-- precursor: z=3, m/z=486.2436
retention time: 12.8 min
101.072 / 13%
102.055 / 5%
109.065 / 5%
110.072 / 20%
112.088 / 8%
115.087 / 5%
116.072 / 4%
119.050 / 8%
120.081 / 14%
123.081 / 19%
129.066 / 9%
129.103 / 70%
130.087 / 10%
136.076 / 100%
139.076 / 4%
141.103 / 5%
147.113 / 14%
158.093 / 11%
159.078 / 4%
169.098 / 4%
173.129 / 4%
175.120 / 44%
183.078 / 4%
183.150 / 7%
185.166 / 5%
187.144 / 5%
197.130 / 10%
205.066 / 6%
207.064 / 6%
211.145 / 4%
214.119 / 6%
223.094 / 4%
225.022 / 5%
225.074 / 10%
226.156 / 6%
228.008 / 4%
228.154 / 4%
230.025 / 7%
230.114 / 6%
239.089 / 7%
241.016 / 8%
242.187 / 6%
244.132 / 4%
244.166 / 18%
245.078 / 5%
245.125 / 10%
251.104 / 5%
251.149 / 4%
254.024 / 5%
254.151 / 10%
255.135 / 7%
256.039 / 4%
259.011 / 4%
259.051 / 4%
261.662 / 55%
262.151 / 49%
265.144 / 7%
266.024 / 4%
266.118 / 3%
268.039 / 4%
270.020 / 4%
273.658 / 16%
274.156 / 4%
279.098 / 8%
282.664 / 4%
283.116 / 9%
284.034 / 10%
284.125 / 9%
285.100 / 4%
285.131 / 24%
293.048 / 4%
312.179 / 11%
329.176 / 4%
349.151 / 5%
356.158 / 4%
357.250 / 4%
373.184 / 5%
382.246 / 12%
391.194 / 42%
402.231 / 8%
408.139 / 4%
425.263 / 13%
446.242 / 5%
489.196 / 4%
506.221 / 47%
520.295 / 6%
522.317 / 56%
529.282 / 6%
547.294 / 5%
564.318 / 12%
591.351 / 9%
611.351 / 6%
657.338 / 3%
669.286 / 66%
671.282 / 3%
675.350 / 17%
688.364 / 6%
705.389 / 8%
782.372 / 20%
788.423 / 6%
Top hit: KLGM(ox)TQIYDESR (0.99)
Theoretical neutral mass: 1455.7028 Da | Mass error: +4.2 ppm | Intensity explained: 42% | Cleavages seen: 9 of 11 | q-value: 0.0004
Peaks accounted for:
101.072 → immonium Q
102.055 → immonium E
112.088 → immonium R-NH3
136.076 → immonium Y
141.103 → b3-H2O(2+)
158.093 → y1-NH3
175.120 → y1
242.187 → b2
245.125 → y2-NH3
262.151 → y2
265.144 → b5-H2O(2+)
329.176 → b6-H2O(2+)
373.184 → y3-H2O
382.246 → b4-CH4SO
391.194 → y3
408.139 → int(YDE)
446.242 → b4
489.196 → y4-NH3
506.221 → y4
529.282 → b5-H2O
547.294 → b5
611.351 → b6-CH4SO
657.338 → b6-H2O
669.286 → y5
675.350 → b6
782.372 → y6

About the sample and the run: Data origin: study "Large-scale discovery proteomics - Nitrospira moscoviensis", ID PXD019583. Biological source: Nitrospira moscoviensis. Experimental condition: strain: M-1; genome: NZ_CP011801.1; material: cells; medium: NOB mineral salts medium with nitrite; setting: membrane bioreactor, steady state; extract: membrane protein fraction (DDM solubilised). The proteins were cleaved with trypsin. The mass spectrometer was Q Exactive.